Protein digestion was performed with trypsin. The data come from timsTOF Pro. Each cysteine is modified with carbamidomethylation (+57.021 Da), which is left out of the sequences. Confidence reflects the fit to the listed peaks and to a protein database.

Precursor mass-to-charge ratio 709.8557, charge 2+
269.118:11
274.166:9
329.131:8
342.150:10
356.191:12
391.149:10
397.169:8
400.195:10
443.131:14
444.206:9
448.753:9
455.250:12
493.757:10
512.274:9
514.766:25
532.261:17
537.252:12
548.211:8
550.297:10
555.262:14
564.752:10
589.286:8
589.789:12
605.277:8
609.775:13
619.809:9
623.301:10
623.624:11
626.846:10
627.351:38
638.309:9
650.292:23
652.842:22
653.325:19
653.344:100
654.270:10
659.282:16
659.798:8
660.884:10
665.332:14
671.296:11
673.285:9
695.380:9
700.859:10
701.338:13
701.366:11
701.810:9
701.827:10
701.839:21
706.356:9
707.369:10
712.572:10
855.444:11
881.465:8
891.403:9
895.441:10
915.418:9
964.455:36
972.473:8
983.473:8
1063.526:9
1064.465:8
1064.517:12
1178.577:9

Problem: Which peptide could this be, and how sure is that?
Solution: LQNVGQNHAYFK
Reliability: firm
Also possible: none in contention

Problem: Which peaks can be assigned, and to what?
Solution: b3 = 356.19, b4 = 455.25, b5 = 512.27, y9^2 = 532.26, y10^2 = 589.29, y10^2 isotope = 589.79, b6-NH3 = 623.30, y11^2 = 653.33, y5 = 665.33, parent-H2O^2 = 700.86, parent-NH3^2 = 701.34, parent-H2O^2 isotope = 701.37, y8 = 964.46, y9 = 1063.53